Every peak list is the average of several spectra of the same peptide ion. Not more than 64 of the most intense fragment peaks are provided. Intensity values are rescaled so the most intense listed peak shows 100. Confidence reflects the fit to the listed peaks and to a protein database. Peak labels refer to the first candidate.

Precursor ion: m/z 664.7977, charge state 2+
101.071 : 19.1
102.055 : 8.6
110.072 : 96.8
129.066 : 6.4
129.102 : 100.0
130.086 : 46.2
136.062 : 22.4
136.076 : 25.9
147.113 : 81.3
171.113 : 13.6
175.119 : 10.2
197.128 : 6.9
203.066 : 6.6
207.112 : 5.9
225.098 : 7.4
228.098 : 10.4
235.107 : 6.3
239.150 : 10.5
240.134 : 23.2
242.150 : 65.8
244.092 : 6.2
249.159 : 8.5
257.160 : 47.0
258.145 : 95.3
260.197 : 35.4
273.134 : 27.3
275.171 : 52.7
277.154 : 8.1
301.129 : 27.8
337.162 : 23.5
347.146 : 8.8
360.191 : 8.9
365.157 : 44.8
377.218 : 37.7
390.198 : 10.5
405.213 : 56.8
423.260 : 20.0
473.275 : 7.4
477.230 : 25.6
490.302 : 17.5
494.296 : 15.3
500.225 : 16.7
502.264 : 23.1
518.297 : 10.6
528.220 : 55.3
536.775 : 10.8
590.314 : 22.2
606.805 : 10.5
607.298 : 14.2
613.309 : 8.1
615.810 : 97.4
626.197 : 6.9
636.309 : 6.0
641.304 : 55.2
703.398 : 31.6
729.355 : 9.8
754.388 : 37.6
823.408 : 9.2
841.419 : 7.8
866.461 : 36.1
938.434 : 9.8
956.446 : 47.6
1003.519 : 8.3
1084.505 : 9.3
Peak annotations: 101.071: immonium Q, 110.072: immonium H, 129.102: y_1-H2O, 130.086: y_1-NH3, 136.076: immonium Y, 147.113: y_1, 203.066: int(SD), 225.098: int(SH), 228.098: b_3-H3PO4, 244.092: int(DQ), 249.159: int(YL-CO), 257.160: y_2-H2O, 258.145: y_2-NH3, 273.134: int(HY-CO), 275.171: y_2, 277.154: int(YL), 301.129: int(HY), 365.157: b_4-H3PO4, 390.198: y_3, 477.230: y_4, 502.264: y_8²⁺, 528.220: b_5-H3PO4, 536.775: y_9-H2O²⁺, 590.314: y_5, 615.810: precursor-H3PO4²⁺, 626.197: b_5, 641.304: b_6-H3PO4, 703.398: y_6, 754.388: b_7-H3PO4, 841.419: b_8-H3PO4, 866.461: y_7, 956.446: b_9-H3PO4, 1003.519: y_8, 1084.505: b_10-H3PO4
First choice: S[Phospho]ASHYLLSDQK
Match confidence: low
Also possible: SAS[Phospho]HYLLSDQK (low)
Species: Escherichia coli

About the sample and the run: Organism of origin: Escherichia coli. How were the ions fragmented? By HCD.